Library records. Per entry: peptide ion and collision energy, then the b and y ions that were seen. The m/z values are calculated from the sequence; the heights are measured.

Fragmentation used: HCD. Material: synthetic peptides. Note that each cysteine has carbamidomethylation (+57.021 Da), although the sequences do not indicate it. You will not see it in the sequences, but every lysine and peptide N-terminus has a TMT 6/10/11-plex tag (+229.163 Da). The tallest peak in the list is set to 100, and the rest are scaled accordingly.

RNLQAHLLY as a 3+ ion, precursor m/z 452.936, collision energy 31
182.081 4 y1+
295.165 3 y2+
371.232 2 b4++
406.751 10 b5++
475.280 100 b6++
531.822 21 b7++
588.364 2 b8++
741.457 1 b4+
812.494 9 b5+
949.553 2 b6+

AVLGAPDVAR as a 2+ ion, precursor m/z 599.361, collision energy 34
175.119 47 y1+
246.156 4 y2+
301.207 40 b1+
345.224 100 y3+
400.276 41 b2+
460.251 1 y4+
513.360 26 b3+
557.304 9 y5+
570.381 21 b4+
628.341 6 y6+
641.418 58 b5+
685.363 30 y7+
798.447 29 y8+
853.498 70 b7+
897.515 26 y9+
952.567 10 b8+
1023.604 10 b9+

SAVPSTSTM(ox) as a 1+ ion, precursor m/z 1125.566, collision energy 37
166.053 4 y1+
267.101 4 y2+
317.202 20 b1+
354.133 1 y3+
388.239 100 b2+
487.308 85 b3+
584.361 2 b4+
639.265 5 y6+
671.393 6 b5+
772.440 6 b6+
859.472 3 b7+
960.520 1 b8+

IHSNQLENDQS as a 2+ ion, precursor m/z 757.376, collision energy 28
234.108 20 y2+
343.254 12 b1+
349.135 7 y3+
405.227 49 b5++
461.769 26 b6++
463.178 14 y4+
480.313 21 b2+
526.290 45 b7++
567.345 11 b3+
583.312 26 b8++
592.221 5 y5+
640.825 100 b9++
681.388 16 b4+
704.855 55 b10++
809.447 28 b5+
922.531 32 b6+
947.406 1 y8+
1051.573 33 b7+
1165.616 9 b8+
1171.497 2 y10+
1280.643 13 b9+

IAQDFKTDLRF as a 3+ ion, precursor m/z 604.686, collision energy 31
343.254 13 b1+
435.271 83 y3+
578.340 22 y7++
581.355 4 b6++
657.377 26 b4+
689.393 100 b8++
735.401 4 y10++

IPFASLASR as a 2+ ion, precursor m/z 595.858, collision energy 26
175.119 5 y1+
343.254 74 b1+
424.735 3 y8++
533.304 1 y5+
604.341 1 y6+
658.413 2 b4+
745.445 3 b5+
751.410 1 y7+
848.462 100 y8+
858.529 3 b6+
929.566 4 b7+
1016.598 5 b8+

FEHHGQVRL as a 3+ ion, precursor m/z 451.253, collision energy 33
132.102 1 y1+
288.203 2 y2+
322.174 8 b3++
355.209 87 y6++
387.271 5 y3+
390.703 12 b4++
419.214 8 b5++
423.738 10 y7++
483.243 7 b6++
506.281 73 b2+
515.330 10 y4+
532.777 2 b7++
572.352 100 y5+
643.340 69 b3+
709.410 15 y6+

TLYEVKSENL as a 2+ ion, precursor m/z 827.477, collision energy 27
246.145 3 y2+
331.218 31 b1+
444.302 33 b2+
596.871 52 b6++
607.365 17 b3+
640.387 13 b7++
704.908 100 b8++
736.408 28 b4+
761.930 78 b9++
819.477 72 y5+
835.476 20 b5+
918.546 21 y6+
1047.588 12 y7+
1192.734 4 b6+
1210.652 23 y8+
1323.736 15 y9+

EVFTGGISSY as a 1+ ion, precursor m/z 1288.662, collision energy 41
182.081 2 y1+
359.213 100 b1+
458.281 39 b2+
605.350 17 b3+
706.397 5 b4+
763.419 8 b5+
820.440 8 b6+

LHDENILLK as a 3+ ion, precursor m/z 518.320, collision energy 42
240.660 50 b2++
298.174 89 b3++
343.254 35 b1+
362.695 75 b4++
376.276 86 y1+
419.716 90 b5++
476.258 4 b6++
480.313 31 b2+
489.360 100 y2+
595.340 29 b3+
602.444 45 y3+
715.528 4 y4+
724.383 13 b4+
829.571 1 y5+
838.426 25 b5+
951.510 1 b6+

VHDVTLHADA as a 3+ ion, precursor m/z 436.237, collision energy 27
205.082 15 y2+
233.652 52 b2++
276.119 7 y3+
291.166 100 b3++
329.239 17 b1+
340.700 23 b4++
391.224 23 b5++
413.178 16 y4+
447.766 12 b6++
466.298 17 b2+
489.736 2 y9++
516.295 23 b7++
526.262 9 y5+
551.814 5 b8++
581.324 25 b3+
609.327 5 b9++
627.310 32 y6+
726.378 12 y7+
781.441 7 b5+
841.405 10 y8+
894.525 16 b6+

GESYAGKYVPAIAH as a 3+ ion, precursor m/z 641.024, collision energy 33
156.077 100 y1+
227.114 25 y2+
287.192 1 b1+
340.198 3 y3+
416.234 3 b2+
503.266 4 b3+
508.288 4 y5+
576.327 20 b7++
607.356 2 y6+
628.372 2 y10++
657.858 38 b8++
666.330 4 b4+
707.393 51 b9++
755.919 5 b10++
791.438 39 b11++
847.980 10 b12++
883.498 8 b13++

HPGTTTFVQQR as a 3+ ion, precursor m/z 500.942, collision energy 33
175.119 8 y1+
184.118 1 b1++
232.645 3 b2++
261.155 21 b3++
265.656 1 y4++
303.178 14 y2+
311.679 10 b4++
362.203 6 b5++
367.229 100 b1+
412.727 4 b6++
431.236 33 y3+
486.261 1 b7++
521.303 10 b3+
530.305 42 y4+
567.799 4 y10++
622.351 7 b4+
677.373 49 y5+
723.399 3 b5+
778.421 32 y6+
824.446 3 b6+
879.468 14 y7+
971.515 2 b7+
980.516 5 y8+
1037.537 6 y9+